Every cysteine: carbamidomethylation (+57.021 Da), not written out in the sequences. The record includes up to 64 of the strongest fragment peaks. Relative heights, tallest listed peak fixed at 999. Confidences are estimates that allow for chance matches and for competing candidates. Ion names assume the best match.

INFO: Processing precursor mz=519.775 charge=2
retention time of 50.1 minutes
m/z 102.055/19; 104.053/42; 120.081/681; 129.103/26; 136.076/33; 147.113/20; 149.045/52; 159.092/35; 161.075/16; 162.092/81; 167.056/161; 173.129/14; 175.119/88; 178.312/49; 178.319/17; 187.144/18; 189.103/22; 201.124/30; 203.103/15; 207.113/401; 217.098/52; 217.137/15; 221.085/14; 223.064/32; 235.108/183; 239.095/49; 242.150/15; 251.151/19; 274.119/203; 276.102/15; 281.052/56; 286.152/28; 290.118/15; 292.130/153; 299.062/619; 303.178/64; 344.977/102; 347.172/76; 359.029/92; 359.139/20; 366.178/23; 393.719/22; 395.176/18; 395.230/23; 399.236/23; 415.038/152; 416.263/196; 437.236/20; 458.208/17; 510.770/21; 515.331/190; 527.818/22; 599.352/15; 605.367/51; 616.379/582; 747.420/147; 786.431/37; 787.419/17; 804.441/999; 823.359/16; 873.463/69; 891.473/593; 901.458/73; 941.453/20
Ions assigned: 175.119 [y1 +R]; 303.178 [y2 +Q]; 416.263 [y3 +L]; 515.331 [y4 +V]; 616.379 [y5 +T]; 747.420 [y6 +M]; 804.441 [y7 +G]; 891.473 [y8 +S]; 235.108 [b2 +FS]; 292.130 [b3 +G]; 286.152 [y2-NH3]; 399.236 [y3-NH3]; 599.352 [y5-NH3]; 786.431 [y7-H2O]; 787.419 [y7-NH3]; 393.719 [y7-H2O(2+)]; 873.463 [y8-H2O]; 437.236 [y8-H2O(2+)]; 217.098 [b2-H2O]; 274.119 [b3-H2O]; 207.113 [a2]; 510.770 [parent-H2O(2+)]; 173.129 [internal TV-CO]; 201.124 [internal TV]; 242.150 [internal LQ]; 276.102 [internal SGM]; 290.118 [internal GMT]; 104.053 [immonium M]; 120.081 [immonium F]
Rank 1: FSGMTVLQR (confident)
Modified residues: none
Matched intensity: 70%
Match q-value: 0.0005
Measured neutral mass: 1037.535 Da
Residues whose order the peaks leave open: none

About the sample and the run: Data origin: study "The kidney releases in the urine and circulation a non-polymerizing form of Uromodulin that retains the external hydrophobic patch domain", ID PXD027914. Organism(s): Homo sapiens. The peptides come from proteins digested with trypsin. Frag. method: HCD.